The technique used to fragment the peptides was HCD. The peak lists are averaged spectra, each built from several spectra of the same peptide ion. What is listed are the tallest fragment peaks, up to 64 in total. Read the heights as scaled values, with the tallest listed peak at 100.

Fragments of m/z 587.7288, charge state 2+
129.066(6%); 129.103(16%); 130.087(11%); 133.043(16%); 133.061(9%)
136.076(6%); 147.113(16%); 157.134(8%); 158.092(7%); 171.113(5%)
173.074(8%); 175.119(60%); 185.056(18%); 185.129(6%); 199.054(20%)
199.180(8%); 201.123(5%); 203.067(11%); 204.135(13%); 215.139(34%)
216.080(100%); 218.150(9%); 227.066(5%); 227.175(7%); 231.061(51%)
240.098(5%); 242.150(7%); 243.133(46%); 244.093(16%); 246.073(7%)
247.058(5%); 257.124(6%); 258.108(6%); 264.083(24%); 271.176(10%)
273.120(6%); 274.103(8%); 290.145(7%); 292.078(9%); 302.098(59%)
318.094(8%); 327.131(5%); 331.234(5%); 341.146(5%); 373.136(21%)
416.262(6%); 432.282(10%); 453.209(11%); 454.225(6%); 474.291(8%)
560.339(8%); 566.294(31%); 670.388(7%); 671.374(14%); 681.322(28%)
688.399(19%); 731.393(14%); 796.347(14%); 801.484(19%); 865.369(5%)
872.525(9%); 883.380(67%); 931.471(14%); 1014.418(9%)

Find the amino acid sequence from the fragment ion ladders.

The precursor at m/z 587.7288, charge 2+, has a neutral mass of 1173.443 Da.

y series, read from the C-terminus, beginning at water plus a proton (19.018):
y1 175.119: +156.101 = R
y2 290.145: +115.026 = D
y3 453.209: +163.064 = Y
y4 566.294: +113.085 = L/I
y5 681.322: +115.028 = D
y6 796.347: +115.025 = D
y7 883.380: +87.033 = S
y8 1014.418: +131.038 = M
The last y ion falls 160.03 short of MH+, which corresponds to a gap that fits C + G (order open)

From these steps alone: [160.03]MSDDLYDR. L is written for L/I.

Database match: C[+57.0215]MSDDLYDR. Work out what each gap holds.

Gap 160.03 -> C[+57.0215] (160.031)
Calculated mass 1173.443 Da; observed 1173.443 Da.

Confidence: very high
Ion assignments:
175.119  y1
290.145  y2
453.209  y3
566.294  y4
681.322  y5
796.347  y6
883.380  y7
1014.418  y8
292.078  b2
158.092  y1-NH3
273.120  y2-NH3
865.369  y7-H2O
133.043  a1
264.083  a2
318.094  internal-SDD
136.076  Imm-Y